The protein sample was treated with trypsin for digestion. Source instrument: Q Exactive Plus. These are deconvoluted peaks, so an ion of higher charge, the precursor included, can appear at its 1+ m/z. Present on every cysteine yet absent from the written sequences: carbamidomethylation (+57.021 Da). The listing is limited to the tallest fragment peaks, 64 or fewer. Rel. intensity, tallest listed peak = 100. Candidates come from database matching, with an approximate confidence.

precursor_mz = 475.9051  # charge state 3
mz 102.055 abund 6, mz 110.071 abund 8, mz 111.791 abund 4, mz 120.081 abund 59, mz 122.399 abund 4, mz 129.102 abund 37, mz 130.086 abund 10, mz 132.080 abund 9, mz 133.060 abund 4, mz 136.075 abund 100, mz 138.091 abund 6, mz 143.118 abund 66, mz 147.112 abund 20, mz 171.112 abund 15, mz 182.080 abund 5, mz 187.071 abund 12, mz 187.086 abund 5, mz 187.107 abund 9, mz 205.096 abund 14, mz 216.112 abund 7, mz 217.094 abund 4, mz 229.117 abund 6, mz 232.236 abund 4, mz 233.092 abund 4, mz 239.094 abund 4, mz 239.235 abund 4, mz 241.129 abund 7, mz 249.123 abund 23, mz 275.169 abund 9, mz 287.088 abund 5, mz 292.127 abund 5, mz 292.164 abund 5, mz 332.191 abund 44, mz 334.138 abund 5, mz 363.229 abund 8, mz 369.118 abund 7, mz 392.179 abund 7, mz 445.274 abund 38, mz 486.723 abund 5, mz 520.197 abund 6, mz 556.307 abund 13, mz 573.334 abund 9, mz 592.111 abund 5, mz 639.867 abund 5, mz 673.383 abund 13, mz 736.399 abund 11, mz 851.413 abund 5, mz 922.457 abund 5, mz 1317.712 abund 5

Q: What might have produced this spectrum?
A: AVFGEADYQLGGAK
ID confidence: 99%

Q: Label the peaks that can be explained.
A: 147.11: y1, 275.17: y3, 138.09: y3²⁺, 332.19: y4, 445.27: y5, 573.33: y6, 736.40: y7, 851.41: y8, 922.46: y9, 171.11: b2, 129.10: y1-H2O, 130.09: y1-NH3, 556.31: y6-NH3, 143.12: a2, 187.07: int(GE), 205.10: int(FG), 292.13: int(YQ), 334.14: int(FGE), 102.06: E immonium, 120.08: F immonium, 136.08: Y immonium

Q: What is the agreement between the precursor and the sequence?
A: Theoretical m/z = 475.9051, thus error = -0.1 ppm.

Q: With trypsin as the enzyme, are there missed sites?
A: There are none.

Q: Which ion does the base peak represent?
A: m/z 136.075: Y immonium, the immonium ion of tyrosine.

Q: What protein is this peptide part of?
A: Tetratricopeptide repeat protein (SAMN05444388_102488, A0A1M5JEH5), residues 147 to 160.